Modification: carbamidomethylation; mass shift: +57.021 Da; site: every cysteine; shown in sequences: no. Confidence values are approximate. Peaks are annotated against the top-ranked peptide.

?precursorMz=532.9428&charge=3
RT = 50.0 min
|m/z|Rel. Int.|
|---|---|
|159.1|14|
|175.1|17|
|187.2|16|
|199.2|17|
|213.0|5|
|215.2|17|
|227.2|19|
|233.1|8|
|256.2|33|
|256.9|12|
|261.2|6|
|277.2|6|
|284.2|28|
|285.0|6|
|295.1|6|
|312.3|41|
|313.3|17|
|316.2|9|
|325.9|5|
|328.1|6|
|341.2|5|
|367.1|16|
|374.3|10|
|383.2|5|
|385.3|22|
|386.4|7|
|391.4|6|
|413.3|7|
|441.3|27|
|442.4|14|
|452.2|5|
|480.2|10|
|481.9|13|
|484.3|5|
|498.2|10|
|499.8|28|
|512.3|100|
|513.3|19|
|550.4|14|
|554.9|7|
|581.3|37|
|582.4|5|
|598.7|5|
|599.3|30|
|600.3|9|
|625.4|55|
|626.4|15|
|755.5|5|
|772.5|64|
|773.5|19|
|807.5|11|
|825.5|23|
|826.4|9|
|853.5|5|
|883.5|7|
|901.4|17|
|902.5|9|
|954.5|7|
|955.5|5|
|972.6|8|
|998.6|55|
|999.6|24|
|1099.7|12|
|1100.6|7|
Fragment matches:
y1 +R: 175.1
y2 +H: 312.3
y3 +E: 441.3
y4 +A: 512.3
y4++: 256.9
y5 +L: 625.4
y6 +F: 772.5
y7 +E: 901.4
y8 +P: 998.6
y8++: 499.8
y9 +T: 1099.7
y9++: 550.4
b2 +PW: 284.2
b3 +T: 385.3
b4 +L: 498.2
b5 +T: 599.3
b7 +PE: 825.5
b7++: 413.3
b8 +F: 972.6
y6-NH3: 755.5
y7-H2O: 883.5
b4-H2O: 480.2
b5-H2O: 581.3
b7-H2O: 807.5
b8-H2O: 954.5
a2: 256.2
b3-H2O or y9+++: 367.1
imm(W): 159.1
b3 iso1: 386.4
y4 iso1: 513.3
b5-H2O iso1: 582.4
b5 iso1: 600.3
y5 iso1: 626.4
y6 iso1: 773.5
b7 iso1: 826.4
y7 iso1: 902.5
y8 iso1: 999.6
y9 iso1: 1100.6
Top hit: PWTLTPEFLAEHR - very high
Mods: none; Chemical formula: C75H109N19O20; Explained intensity: 78%; Backbone bonds with an ion: 11 of 12; Precursor neutral mass: 1595.807 Da; Cleavage: one end was not made by the enzyme; Order not fixed by the main ion series: P1-W2

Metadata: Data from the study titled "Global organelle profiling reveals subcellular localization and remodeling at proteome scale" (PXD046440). Species in the dataset: Homo sapiens and Human coronavirus OC43. Recorded for this sample: strain: HEK293; material: cells. The digest was prepared with trypsin. For these measurements the instrument was Orbitrap Fusion Lumos and fragmentation was done by HCD. MS2 resolution: low (0.5 m/z tolerance).